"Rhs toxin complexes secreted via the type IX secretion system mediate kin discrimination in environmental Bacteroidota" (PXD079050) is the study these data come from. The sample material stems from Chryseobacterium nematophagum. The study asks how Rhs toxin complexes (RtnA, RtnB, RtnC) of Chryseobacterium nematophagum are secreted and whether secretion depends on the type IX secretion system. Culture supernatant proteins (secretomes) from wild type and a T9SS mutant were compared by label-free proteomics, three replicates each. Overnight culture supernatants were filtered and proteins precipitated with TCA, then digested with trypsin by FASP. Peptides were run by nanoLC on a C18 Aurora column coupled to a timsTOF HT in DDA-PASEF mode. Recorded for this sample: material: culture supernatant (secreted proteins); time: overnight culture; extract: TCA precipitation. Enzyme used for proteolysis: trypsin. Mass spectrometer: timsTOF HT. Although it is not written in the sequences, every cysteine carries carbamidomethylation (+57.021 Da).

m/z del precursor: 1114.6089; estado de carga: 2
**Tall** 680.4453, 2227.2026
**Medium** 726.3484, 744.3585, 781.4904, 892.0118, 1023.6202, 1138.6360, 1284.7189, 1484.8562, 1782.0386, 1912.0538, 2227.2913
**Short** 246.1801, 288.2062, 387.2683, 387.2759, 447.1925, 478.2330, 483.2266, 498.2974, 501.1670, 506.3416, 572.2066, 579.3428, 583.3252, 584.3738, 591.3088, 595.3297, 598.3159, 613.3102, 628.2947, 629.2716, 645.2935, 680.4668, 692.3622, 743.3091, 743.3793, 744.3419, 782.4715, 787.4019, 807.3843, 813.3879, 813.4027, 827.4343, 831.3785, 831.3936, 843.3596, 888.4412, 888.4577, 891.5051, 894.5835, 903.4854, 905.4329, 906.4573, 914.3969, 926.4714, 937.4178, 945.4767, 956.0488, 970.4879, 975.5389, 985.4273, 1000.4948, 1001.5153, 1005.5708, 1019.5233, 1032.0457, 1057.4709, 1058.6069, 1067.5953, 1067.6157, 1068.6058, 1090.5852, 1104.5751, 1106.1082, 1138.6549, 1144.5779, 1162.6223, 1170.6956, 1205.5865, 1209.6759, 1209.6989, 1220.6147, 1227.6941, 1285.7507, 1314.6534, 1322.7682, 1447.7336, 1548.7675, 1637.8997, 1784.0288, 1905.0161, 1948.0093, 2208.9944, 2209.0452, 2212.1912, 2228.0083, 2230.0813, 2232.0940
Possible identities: {"NYSLITN(deam)VLAAPEGISPLQVK": 0.85}
Mods: deamidation on N7
Elemental formula: C101H166N24O32
Theoretical neutral mass: 2227.2100 Da
Intensity explained: 9%
Bonds covered: 10 of 20
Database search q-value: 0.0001
Source protein: Electron transfer flavoprotein subunit alpha/FixB family protein (D1632_11845, A0A3M7L8H5)
Protein positions: 107-127
Species: Chryseobacterium nematophagum
Neutral mass: 2227.203 Da
Peak labels:
y2	246.1801
b4	478.2330
y5	584.3738
b5	591.3088
b6	692.3622
b7	807.3843
b8-H2O	888.4412
b8	906.4573
b9-H2O	1001.5153
b9	1019.5233
y10	1067.6157
b10	1090.5852
parent-NH3²⁺	1106.1082
y11	1138.6549
b11-NH3	1144.5779
y12	1209.6759
y13	1322.7682
y16	1637.8997